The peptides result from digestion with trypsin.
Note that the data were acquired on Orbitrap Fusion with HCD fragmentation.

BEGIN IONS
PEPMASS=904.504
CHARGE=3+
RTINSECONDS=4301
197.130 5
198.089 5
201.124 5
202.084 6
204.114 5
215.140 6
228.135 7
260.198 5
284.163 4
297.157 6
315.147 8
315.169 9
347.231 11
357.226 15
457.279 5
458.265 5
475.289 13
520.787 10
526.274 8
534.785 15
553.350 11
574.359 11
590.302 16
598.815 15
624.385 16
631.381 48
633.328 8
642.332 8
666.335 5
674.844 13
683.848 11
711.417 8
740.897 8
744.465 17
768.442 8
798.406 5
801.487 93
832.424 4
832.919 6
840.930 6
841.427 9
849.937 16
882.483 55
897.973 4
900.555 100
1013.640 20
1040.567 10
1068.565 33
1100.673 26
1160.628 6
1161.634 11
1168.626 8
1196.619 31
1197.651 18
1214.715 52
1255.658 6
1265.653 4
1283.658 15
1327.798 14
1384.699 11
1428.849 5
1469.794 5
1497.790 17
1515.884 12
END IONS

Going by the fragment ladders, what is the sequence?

Converting the precursor at m/z 904.504 (3+) to neutral mass gives 2710.490 Da.

y series from the C-terminal end, starting value H2O + H+ (19.018):
y2 260.198: +241.180 = a gap that could be K + L/I
y3 347.231: +87.033 = S
y4 475.289: +128.058 = Q
y5 574.359: +99.070 = V
y6 631.381: +57.022 = G
y7 744.465: +113.084 = L/I
y8 801.487: +57.022 = G
y9 900.555: +99.068 = V
y10 1013.640: +113.085 = L/I
y11 1100.673: +87.033 = S
y12 1214.715: +114.042 = N
y13 1327.798: +113.083 = L/I
y14 1428.849: +101.051 = T
y15 1515.884: +87.035 = S
Last y ion to MH+: 1195.61 = a gap, left open

b ions: N-terminus first, starting mass one proton (1.007):
b2 201.124: +200.117 = a gap that could be L/I + S, or T + V
b3 357.226: +156.102 = R
b5 553.350: +196.124 = a gap that could be P + V
b6 624.385: +71.035 = A
b7 711.417: +87.032 = S
b8 768.442: +57.025 = G
b9 882.483: +114.041 = N
b10 1068.565: +186.082 = W
b11 1196.619: +128.054 = Q
b12 1283.658: +87.039 = S
b13 1384.699: +101.041 = T
b14 1497.790: +113.091 = L/I

Result: (200.117 Da)R(196.124 Da)ASGNWQSTLNSLVGLGVQS(241.180 Da), incomplete where a mass is shown. Read L as L or I.

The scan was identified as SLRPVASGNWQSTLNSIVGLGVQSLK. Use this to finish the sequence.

The gap of 200.117 is SL, calculated 200.116.
The gap of 196.124 is PV, calculated 196.121.
The gap of 241.180 is LK, calculated 241.179.
Total: 2710.477 Da calculated, 2710.490 Da from the precursor.

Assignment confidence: 99%
Fragment assignments:
260.20  y2+ +LK
347.23  y3+ +S
475.29  y4+ +Q
574.36  y5+ +V
631.38  y6+ +G
744.47  y7+ +L
801.49  y8+ +G
900.56  y9+ +V
1013.64  y10+ +I
1100.67  y11+ +S
1214.72  y12+ +N
1327.80  y13+ +L
1428.85  y14+ +T
1515.88  y15+ +S
201.12  b2+ +SL
357.23  b3+ +R
553.35  b5+ +PV
624.39  b6+ +A
711.42  b7+ +S
768.44  b8+ +G
882.48  b9+ +N
1068.57  b10+ +W
534.79  b10++
1196.62  b11+ +Q
598.82  b11++
1283.66  b12+ +S
642.33  b12++
1384.70  b13+ +T
1497.79  b14+ +L
849.94  b16++ +NS
457.28  y4-H2O+
458.27  y4-NH3+
526.27  b10-NH3++
590.30  b11-NH3++
1265.65  b12-H2O+
633.33  b12-H2O++
683.85  b13-H2O++
840.93  b16-H2O++
841.43  b16-NH3++
1040.57  a10+
1168.63  a11+
1255.66  a12+
1469.79  a14+
197.13  int PV
202.08  int NS
215.14  int TL
228.14  int LN
297.16  int LNS-H2O
315.15  int WQ
315.17  int LNS